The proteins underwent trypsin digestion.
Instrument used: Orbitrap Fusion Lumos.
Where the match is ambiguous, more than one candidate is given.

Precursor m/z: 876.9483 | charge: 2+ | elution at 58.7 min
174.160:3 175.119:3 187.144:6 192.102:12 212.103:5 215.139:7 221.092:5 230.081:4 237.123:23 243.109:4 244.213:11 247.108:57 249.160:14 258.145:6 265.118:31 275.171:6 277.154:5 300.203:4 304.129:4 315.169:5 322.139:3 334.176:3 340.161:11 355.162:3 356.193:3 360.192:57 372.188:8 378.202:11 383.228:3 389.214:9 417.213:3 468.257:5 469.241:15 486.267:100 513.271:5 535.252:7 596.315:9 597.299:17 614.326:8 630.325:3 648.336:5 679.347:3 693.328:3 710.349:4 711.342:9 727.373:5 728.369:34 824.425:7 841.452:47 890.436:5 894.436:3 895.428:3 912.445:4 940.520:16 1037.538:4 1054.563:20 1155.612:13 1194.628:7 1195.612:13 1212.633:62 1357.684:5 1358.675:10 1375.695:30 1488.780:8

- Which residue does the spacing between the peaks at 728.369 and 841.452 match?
  For a gap of 113.083, the match is leucine or isoleucine (L/I), with residue mass 113.084.

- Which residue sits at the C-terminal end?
  K, that is, lysine.

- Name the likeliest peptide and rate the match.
  YTLYGTNVLNQPNQK 99%

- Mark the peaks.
  187.144 is TL-28 internal, 212.103 is PN internal, 215.139 is TL internal, 221.092 is YG internal, 237.123 is a2, 243.109 is NQ internal, 247.108 is b2-18, 249.160 is LY-28 internal, 258.145 is y2-17, 265.118 is b2, 275.171 is y2, 277.154 is LY internal, 304.129 is YGT-18 internal, 315.169 is TNV internal, 322.139 is YGT internal, 334.176 is LYG internal, 340.161 is NQP internal, 356.193 is LNQ internal, 360.192 is b3-18, 372.188 is y3-17, 378.202 is b3, 389.214 is y3, 468.257 is y4-18, 469.241 is y4-17, 486.267 is y4, 597.299 is y5-17, 614.326 is y5, 679.347 is y12-18(2+), 711.342 is y6-17, 728.369 is y6, 824.425 is y7-17, 841.452 is y7, 894.436 is b8-18, 912.445 is b8, 940.520 is y8, 1037.538 is y9-17, 1054.563 is y9, 1155.612 is y10, 1194.628 is y11-18, 1195.612 is y11-17, 1212.633 is y11, 1357.684 is y12-18, 1358.675 is y12-17, 1375.695 is y12, 1488.780 is y13

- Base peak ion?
  m/z 486.267, ion y4, the last 4 residues (PNQK), charge 1+.

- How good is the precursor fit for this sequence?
  Expected m/z 876.9494; deviation -1.3 ppm.

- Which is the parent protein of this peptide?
  Wntless-like transmembrane domain-containing protein (EHI_025100, A0A8U0WPY7), residues 122 to 136.